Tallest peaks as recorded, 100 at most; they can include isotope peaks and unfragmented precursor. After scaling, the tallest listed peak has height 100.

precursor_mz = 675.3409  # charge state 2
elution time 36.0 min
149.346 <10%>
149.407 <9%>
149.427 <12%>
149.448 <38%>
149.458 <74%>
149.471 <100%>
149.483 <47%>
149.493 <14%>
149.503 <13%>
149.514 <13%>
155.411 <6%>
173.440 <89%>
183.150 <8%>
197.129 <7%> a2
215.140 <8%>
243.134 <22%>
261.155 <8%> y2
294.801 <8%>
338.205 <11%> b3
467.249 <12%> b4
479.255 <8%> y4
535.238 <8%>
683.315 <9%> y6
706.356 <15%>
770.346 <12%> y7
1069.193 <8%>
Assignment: [Gln->pyro-Glu]-QILELSGM[Oxidation]FANK [0.90]
Mods: cyclisation to pyroglutamate on the N-terminus and oxidation on M8
Chemical formula: C60H96N14O19S
Monoisotopic mass: 1348.6697 Da
Precursor mass error: -1.8 ppm
Explained intensity: 12%
Cleavages seen: 6 of 11
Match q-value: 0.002
Protein match: Class III stress response-related ATPase, AAA+ superfamily (clpC, Q18CA9)
Organism: Clostridioides difficile
Measured neutral mass: 1348.667 Da

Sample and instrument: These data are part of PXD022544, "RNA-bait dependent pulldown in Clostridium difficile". The biological material was derived from Clostridioides difficile 630. The sample: strain: 630; material: cell lysate; extract: RNA-bait pull-down eluate (streptavidin beads). Cleavage enzyme: trypsin. Mass spectrometer Orbitrap Fusion, fragmentation HCD.